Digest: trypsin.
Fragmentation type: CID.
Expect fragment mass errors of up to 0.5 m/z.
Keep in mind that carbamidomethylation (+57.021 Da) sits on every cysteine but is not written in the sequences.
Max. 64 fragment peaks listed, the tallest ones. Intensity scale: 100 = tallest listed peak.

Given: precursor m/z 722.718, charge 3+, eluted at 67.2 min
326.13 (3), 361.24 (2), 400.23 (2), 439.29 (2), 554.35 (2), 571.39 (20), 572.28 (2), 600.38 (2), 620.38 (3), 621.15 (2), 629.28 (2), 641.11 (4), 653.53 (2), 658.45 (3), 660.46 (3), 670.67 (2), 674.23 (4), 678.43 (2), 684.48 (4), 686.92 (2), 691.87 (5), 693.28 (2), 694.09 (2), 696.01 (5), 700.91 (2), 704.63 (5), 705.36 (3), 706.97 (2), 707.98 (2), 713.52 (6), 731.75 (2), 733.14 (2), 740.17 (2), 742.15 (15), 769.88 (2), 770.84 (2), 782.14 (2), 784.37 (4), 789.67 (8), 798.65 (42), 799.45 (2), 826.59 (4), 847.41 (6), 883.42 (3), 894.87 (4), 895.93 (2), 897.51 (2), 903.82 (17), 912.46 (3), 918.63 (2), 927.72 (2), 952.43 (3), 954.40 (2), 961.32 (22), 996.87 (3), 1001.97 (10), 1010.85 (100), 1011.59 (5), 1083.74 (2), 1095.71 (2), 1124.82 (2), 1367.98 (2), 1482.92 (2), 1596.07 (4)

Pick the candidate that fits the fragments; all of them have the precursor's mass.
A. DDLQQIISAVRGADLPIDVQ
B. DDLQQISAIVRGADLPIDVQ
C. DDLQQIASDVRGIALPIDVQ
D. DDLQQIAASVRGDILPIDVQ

The answer is DDLQQIISAVRGADLPIDVQ, option A. Count of matched b and y ions: 22 for A, 20 for B, 17 for C and 16 for D.

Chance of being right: 99%
Peak assignments: b19^2 (1010.85) | b15^2 (798.65) | b18^2 (961.32) | y5 (571.39) | b17^2 (903.82) | b14^2 (742.15) | b19-H2O^2 or b19-NH3^2 (1001.97) | b15-H2O^2 (789.67) | b6 (713.52) | y15^2 (784.37) | b7 (826.59) | b15 (1596.07) | b11^2 (620.38) | b14-H2O^2 (733.14) | y5+i (572.28) | y3 (361.24) | b14 (1482.92) | b5 (600.38)